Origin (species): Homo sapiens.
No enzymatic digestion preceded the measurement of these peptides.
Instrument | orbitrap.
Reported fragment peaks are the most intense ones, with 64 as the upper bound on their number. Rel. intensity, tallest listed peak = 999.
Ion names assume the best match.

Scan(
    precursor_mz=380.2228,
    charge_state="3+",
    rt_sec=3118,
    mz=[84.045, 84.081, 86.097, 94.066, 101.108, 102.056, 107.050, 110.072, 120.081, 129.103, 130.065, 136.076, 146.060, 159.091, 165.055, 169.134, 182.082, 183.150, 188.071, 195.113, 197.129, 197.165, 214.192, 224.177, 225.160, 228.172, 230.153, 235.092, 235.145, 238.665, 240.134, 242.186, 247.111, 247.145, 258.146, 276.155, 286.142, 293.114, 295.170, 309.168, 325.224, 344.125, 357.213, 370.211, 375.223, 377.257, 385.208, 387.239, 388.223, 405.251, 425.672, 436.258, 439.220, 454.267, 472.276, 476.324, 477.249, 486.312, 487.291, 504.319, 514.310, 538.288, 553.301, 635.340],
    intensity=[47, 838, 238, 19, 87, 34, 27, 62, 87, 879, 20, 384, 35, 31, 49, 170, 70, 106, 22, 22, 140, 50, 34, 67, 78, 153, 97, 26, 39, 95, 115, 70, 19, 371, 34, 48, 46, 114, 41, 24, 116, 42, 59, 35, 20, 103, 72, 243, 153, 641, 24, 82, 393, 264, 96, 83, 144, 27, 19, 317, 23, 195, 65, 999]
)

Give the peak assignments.
635.340 -> y5, 84.081 -> imm K-17, 405.251 -> b3, 439.220 -> y3, 136.076 -> imm Y, 504.319 -> b4, 454.267 -> int(PVKE), 387.239 -> b3-18, 86.097 -> imm L/I, 538.288 -> y4, 169.134 -> int(VP-28), 228.172 -> int(VK), 388.223 -> b3-17, 197.129 -> int(VP), 325.224 -> int(PVK), 240.134 -> int(KE-18), 293.114 -> y2-18, 377.257 -> a3, 101.108 -> a1, 476.324 -> a4, 225.160 -> b2-17, 182.082 -> y1, 242.186 -> b2, 224.177 -> b2-18, 357.213 -> int(VKE), 84.045 -> imm E-18, 214.192 -> a2, 258.146 -> int(KE), 102.056 -> imm E, 486.312 -> b4-18, 309.168 -> y5-18^2, 487.291 -> b4-17

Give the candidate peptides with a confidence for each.
KLYVPVKEY
Estimated confidence: very high, 99%